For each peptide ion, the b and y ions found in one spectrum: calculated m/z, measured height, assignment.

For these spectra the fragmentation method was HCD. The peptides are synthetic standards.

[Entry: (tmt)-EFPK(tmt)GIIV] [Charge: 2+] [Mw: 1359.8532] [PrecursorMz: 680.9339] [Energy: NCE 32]
mass/charge;Int.;Ion
231.170;40;y2
359.213;290;b1
428.297;20;y6++
480.800;150;b4++
501.831;30;y7++
506.281;230;b2
509.310;160;b5++
565.852;929;b6++
622.394;999;b7++
758.534;30;y5
855.586;250;y6
1002.655;160;y7
1130.697;20;b6
END

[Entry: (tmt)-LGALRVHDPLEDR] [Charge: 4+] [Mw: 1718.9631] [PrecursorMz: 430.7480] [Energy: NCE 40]
mass/charge;Int.;Ion
175.119;789;y1
290.146;350;y2
315.166;70;y5++
326.213;40;b7+++
343.254;200;b1
364.556;80;b8+++
370.753;999;b5++
400.276;180;b2
419.188;480;y3
420.287;180;b6++
471.313;270;b3
488.816;310;b7++
532.273;410;y4
546.330;490;b8++
584.397;130;b4
629.325;350;y5
740.498;20;b5
839.566;30;b6
END

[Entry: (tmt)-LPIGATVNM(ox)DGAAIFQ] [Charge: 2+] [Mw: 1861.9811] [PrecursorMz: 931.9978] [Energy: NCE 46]
mass/charge;Int.;Ion
147.076;509;y1
294.145;250;y2
343.254;999;b1
440.307;130;b2
553.391;300;b3
610.413;350;b4
681.450;460;b5
782.497;500;b6
881.566;160;b7
995.609;90;b8
END

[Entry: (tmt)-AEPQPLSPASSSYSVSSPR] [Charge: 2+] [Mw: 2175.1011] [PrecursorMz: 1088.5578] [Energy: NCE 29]
mass/charge;Int.;Ion
175.119;30;y1
301.207;180;b1
359.204;60;y3
430.250;999;b2
446.236;40;y4
527.303;70;b3
632.336;40;y6
655.361;589;b4
752.414;30;b5
761.381;80;y15++
795.400;20;y7
865.498;190;b6
873.936;80;y17++
882.432;20;y8
952.530;280;b7
969.464;30;y9
1120.620;30;b9
1127.533;40;y11
1224.585;509;y12
1294.684;30;b11
1311.618;260;y13
1424.702;50;y14
1521.754;659;y15
1649.813;40;y16
1746.866;649;y17
1875.908;70;y18
1904.944;20;b17
END